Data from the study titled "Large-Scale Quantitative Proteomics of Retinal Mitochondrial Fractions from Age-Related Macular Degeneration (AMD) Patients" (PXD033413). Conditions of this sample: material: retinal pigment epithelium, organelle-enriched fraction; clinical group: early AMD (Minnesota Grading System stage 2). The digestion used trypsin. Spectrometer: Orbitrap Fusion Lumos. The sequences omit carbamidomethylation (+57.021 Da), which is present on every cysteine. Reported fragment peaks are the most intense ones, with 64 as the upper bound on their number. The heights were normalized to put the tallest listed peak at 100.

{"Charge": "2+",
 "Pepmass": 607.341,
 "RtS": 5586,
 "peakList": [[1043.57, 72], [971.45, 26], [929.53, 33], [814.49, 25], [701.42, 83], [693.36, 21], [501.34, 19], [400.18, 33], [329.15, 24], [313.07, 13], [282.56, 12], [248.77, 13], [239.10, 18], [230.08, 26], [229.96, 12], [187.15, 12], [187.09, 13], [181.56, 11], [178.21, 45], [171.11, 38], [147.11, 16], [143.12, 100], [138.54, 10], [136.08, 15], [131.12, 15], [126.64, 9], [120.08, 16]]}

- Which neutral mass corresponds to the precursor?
  With 1.00728 as the proton mass, (m/z − 1.00728) × 2 = 1212.667 Da.

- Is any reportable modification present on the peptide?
  No, there is none to report.

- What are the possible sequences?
  1. AVNDIAEQLLK [99%]

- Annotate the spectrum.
  * 143.12 = a2
* 147.11 = y1
* 171.11 = b2
* 230.08 = internal-ND
* 329.15 = internal-VND
* 400.18 = b4
* 501.34 = y4
* 701.42 = y6
* 814.49 = y7
* 929.53 = y8
* 1043.57 = y9